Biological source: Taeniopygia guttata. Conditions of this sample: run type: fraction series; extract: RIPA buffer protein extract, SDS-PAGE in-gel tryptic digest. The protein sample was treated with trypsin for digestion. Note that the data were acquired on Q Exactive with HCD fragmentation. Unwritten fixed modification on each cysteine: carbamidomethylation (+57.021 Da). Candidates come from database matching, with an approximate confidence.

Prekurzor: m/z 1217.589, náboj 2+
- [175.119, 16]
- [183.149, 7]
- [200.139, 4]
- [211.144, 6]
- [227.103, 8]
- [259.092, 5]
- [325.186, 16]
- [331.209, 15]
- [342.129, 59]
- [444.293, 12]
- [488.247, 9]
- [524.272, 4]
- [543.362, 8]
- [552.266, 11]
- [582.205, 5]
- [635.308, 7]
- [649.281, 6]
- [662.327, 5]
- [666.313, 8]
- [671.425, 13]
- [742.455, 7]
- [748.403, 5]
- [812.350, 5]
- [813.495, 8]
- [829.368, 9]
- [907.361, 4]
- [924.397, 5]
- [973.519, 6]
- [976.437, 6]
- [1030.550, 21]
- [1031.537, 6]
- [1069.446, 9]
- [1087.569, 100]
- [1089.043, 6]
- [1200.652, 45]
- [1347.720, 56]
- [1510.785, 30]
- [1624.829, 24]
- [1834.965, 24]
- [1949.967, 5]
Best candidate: EEPEDPLNYFIGGCAAGAVLGVR
Probability correct: 0.99
PTMs: only the fixed ones
Elemental formula: C107H164N28O35S
Backbone bonds with an ion: 16 of 22
Measured neutral mass: 2433.163 Da
Order not fixed by the main ion series: P3-D5, P6-L7, G17-A18, G21-V22
Peak assignments: 175.119 is y1; 331.209 is y3; 444.293 is y4; 543.362 is y5; 671.425 is y7; 742.455 is y8; 813.495 is y9; 973.519 is y10; 1030.550 is y11; 1087.569 is y12; 1200.652 is y13; 1347.720 is y14; 1510.785 is y15; 1624.829 is y16; 1834.965 is y18; 259.092 is b2; 924.397 is b8; 582.205 is b5-18; 907.361 is b8-17; 1069.446 is b9-18; 183.149 is internal-PL-28; 211.144 is internal-PL; 227.103 is internal-EP; 325.186 is internal-PLN; 342.129 is internal-PED; 552.266 is internal-PEDPL; 666.313 is internal-PEDPLN; 748.403 is internal-PLNYFI